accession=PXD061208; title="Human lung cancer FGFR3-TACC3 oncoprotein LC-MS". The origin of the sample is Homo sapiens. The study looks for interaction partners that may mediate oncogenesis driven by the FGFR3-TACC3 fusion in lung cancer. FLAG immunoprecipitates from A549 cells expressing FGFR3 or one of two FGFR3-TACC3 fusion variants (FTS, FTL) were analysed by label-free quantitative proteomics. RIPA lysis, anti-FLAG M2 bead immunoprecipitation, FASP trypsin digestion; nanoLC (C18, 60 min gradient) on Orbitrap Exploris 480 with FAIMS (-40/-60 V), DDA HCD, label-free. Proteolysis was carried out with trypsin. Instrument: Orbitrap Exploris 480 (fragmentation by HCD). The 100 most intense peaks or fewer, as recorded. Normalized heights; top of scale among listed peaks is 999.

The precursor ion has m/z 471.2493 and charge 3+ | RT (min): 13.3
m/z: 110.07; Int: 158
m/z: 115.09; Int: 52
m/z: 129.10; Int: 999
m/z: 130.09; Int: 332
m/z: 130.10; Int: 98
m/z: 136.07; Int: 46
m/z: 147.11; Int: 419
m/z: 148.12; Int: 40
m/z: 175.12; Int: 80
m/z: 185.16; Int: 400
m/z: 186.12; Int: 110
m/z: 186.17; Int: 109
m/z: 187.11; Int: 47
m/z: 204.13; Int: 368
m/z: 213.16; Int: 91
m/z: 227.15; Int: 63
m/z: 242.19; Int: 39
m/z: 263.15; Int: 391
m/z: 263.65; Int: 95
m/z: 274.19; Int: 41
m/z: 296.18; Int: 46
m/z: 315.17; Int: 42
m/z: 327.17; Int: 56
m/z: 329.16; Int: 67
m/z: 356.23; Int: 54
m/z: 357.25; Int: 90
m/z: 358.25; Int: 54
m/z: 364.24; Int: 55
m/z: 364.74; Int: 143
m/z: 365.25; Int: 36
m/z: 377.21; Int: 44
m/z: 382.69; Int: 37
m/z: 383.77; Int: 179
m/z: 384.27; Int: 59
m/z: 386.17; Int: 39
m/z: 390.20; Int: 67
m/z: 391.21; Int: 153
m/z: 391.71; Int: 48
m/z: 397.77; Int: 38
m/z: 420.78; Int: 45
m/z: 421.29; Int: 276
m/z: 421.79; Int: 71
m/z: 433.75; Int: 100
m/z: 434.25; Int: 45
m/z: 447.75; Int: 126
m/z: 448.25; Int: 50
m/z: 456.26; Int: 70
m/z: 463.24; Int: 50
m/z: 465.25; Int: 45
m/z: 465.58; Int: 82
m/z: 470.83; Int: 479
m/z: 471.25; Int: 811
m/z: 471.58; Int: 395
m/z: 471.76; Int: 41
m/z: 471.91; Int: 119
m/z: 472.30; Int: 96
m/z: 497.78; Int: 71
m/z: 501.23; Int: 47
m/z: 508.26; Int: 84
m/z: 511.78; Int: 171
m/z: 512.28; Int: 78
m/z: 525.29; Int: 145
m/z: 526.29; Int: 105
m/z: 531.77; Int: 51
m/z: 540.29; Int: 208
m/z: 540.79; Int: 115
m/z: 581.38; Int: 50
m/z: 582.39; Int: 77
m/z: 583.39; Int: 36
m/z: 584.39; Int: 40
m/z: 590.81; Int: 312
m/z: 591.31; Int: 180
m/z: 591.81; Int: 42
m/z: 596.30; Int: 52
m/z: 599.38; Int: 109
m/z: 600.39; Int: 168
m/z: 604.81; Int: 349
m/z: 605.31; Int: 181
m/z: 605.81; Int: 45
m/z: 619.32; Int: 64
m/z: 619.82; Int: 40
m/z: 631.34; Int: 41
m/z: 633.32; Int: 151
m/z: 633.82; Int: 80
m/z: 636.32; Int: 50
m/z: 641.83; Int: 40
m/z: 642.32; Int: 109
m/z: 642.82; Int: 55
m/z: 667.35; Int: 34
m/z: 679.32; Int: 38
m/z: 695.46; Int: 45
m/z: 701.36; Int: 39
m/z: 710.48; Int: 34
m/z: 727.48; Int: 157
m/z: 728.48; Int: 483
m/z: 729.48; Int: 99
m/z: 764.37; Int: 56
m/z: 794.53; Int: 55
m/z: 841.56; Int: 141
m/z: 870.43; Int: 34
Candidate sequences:
1. RRPDQQLQGEGK (almost certain, 99%)
Modifications: none
Chemical formula: C57H98N22O20
Theoretical neutral mass: 1410.7328 Da
Protein: SERPINE1 mRNA-binding protein 1 (SERBP1, Q8NC51)
Position in protein: 111-122
Species: Homo sapiens
Residues whose order the peaks leave open: R1-D4
Marked peaks: 147.11 y1+, 204.13 y2+, 390.20 y4+, 631.34 y6+, 525.29 b4+, 263.15 b4++, 327.17 b5++, 391.21 b6++, 447.75 b7++, 511.78 b8++, 540.29 b9++, 604.81 b10++, 633.32 b11++, 129.10 y1-H2O+, 130.09 y1-NH3+, 186.12 y2-H2O+, 187.11 y2-NH3+, 315.17 y3-H2O+, 501.23 y5-NH3+, 870.43 y8-NH3+, 296.18 b2-NH3+, 508.26 b4-NH3+, 636.32 b5-NH3+, 764.37 b6-NH3+, 382.69 b6-NH3++, 531.77 b9-NH3++, 596.30 b10-NH3++, 465.25 parent-H2O+++, 465.58 parent-NH3+++, 471.25 parent+++, 130.10 y1-H2O+ iso1, 148.12 y1+ iso1, 263.65 b4++ iso1, 391.71 b6++ iso1, 448.25 b7++ iso1, 471.58 parent+++ iso1, 471.91 parent+++ iso2, 512.28 b8++ iso1, 526.29 b4+ iso1, 540.79 b9++ iso1, 605.31 b10++ iso1, 605.81 b10++ iso2, 633.82 b11++ iso1